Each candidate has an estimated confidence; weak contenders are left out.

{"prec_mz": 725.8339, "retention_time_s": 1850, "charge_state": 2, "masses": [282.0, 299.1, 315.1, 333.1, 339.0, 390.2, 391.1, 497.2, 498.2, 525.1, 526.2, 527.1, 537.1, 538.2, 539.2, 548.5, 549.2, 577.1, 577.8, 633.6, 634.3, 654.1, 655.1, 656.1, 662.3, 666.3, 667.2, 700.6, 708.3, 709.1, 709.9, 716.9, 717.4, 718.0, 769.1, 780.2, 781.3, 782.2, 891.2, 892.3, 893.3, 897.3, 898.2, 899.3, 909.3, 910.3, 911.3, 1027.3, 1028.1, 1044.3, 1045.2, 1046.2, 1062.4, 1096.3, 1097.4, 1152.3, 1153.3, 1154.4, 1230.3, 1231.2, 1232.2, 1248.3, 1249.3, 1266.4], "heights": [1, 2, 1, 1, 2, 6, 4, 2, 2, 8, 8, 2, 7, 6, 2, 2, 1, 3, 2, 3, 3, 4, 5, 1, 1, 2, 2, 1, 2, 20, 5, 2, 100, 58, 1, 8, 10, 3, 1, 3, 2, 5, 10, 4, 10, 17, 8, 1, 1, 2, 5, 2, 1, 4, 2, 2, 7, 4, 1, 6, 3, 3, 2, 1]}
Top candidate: QGLGWENEFGEGK - 0.99
Modifications: none
Calculated monoisotopic mass: 1449.6525 Da
Error: +0.5 ppm
Bonds covered: 6 of 12
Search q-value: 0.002
From protein: Catalase-peroxidase (katG, O73955)
Observed mass: 1449.653 Da
Labelled peaks:
390.2	y4
537.1	y5
666.3	y6
780.2	y7
909.3	y8
299.1	b3
892.3	y8-17
1248.3	y11-17
339.0	b4-17
525.1	b5-17
654.1	b6-17
897.3	b8-17
716.9	precursor-18^2+
893.3	y8-17 M+1
1249.3	y11-17 M+1

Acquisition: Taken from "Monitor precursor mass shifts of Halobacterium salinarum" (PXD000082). Species in the dataset: Halobacterium salinarum and Homo sapiens. The study monitors systematic precursor mass shifts in high-resolution LC-MS/MS proteomics data, using tryptic digests of Halobacterium salinarum NRC-1 lysates, including a gas vesicle-depleted lysate, and human lung adenocarcinoma cell line lysates. This run is a gas vesicle-depleted lysate of H. salinarum NRC-1. The protease here was trypsin. Note that the data were acquired on LTQ Orbitrap with CID fragmentation. Fragment tolerance: 0.5 m/z.